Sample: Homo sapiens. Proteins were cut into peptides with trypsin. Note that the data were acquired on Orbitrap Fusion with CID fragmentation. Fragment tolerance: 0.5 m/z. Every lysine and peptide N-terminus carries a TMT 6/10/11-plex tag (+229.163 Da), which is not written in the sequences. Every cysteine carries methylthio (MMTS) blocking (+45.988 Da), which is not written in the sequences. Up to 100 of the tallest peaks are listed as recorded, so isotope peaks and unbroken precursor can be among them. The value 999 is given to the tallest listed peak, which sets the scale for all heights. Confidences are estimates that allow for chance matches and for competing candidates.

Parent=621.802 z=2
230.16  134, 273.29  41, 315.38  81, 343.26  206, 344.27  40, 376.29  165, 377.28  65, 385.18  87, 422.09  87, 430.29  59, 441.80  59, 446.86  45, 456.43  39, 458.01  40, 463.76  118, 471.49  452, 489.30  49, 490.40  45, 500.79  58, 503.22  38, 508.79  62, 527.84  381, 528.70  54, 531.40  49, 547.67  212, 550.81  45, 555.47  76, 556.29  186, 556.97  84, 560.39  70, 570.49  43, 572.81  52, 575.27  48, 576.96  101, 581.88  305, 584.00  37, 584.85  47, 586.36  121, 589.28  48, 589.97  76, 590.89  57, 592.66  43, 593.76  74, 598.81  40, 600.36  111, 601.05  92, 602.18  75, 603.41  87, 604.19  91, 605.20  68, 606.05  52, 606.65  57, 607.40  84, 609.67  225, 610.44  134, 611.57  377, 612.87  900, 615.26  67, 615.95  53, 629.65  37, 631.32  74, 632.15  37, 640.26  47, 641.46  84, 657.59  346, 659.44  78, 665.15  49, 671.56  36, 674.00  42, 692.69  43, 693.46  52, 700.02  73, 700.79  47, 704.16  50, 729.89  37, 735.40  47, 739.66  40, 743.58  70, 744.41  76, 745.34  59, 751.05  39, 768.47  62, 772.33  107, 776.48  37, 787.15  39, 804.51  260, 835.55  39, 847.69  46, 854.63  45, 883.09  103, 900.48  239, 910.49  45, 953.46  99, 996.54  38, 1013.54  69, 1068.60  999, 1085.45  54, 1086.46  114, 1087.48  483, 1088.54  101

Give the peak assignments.
586.36 y4
772.33 y5
900.48 y6
343.26 b1
471.49 b2
657.59 b3
804.51 b4
953.46 b5
1068.60 b6
315.38 a1
629.65 a3
612.87 p-H2O++

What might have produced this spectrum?
LQWFCDR, almost certain

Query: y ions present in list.
y4, y5 and y6.

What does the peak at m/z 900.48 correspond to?
At m/z 900.48: y6, corresponding to the last 6 residues (QWFCDR), charge 1+.